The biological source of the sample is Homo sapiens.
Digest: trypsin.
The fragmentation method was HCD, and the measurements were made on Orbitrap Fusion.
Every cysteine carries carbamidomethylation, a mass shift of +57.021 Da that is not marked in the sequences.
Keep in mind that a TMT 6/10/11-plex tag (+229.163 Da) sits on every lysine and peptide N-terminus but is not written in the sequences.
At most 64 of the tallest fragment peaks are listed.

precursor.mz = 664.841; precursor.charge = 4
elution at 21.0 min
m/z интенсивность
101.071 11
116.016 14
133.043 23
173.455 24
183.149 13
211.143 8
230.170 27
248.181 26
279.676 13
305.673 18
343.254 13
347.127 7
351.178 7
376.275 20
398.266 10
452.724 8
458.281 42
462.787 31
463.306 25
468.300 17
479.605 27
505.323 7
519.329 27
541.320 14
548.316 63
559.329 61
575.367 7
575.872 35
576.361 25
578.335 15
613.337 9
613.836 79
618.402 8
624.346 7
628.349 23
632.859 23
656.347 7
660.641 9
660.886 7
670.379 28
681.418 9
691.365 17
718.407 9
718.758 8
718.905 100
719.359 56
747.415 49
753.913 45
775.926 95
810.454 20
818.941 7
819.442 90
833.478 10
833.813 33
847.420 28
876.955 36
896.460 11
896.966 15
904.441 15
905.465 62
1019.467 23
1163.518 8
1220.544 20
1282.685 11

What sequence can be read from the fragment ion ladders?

Precursor: m/z 664.841; charge: 4+; neutral mass: 2655.335 Da.

Series: y; read from: C-terminus; start: water plus a proton (19.018):
y1 376.275: +357.257 = K(+229.16)
y2 463.306: +87.031 = S
y3 578.335: +115.029 = D
Mass difference, last y ion to MH+: 2078.01 = a gap that this step does not resolve

From the N-terminus, the b series, with one proton (1.007) as its origin:
b1 343.254: +342.247 = L/I with the terminal +229.16
b2 458.281: +115.027 = D
b3 559.329: +101.048 = T
b4 719.359: +160.030 = C(+57.02)
b5 847.420: +128.061 = Q
b6 904.441: +57.021 = G
b7 1019.467: +115.026 = D
b9 1163.518: +144.051 = tentatively G + S, order unknown
b10 1220.544: +57.026 = G

b 1220.544 plus y 578.335 differs from the neutral mass plus two protons by 858.47 = a gap that this step does not resolve

The steps fix LDTCQGD(144.051 Da)G(858.47 Da)DSK, where a mass stands for residues that they leave open. L = Leu or Ile.

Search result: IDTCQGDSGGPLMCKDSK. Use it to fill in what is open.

SG accounts for the 144.051 gap (calc. 144.053).
PLMC(cam)K(tmt) accounts for the 858.47 gap (calc. 858.466).
Peptide mass: 2655.327 Da (calculated).

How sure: secure
Marked peaks:
ion	m/z
y8 2+	718.91
y10 2+	775.93
y11 2+	819.44
y6 2+	613.84
y5 2+	548.32
y13 2+	905.47
b3	559.33
b4	719.36
y9 2+	747.42
b2	458.28
y12 2+	876.96
b5	847.42
y7 2+	670.38
tag ion	230.17
y8 3+	479.61
y2	463.31
b7	1019.47
Imm-C(cam)	133.04
y1	376.28
b10	1220.54
a4	691.37
y4 2+	468.30
b6	904.44
y3	578.34
y13-H2O 2+ 13C	896.97
b3-H2O	541.32
b1	343.25
internal PL-CO	183.15
Imm-Q	101.07
y13-H2O 2+	896.46
b9	1163.52
internal PL	211.14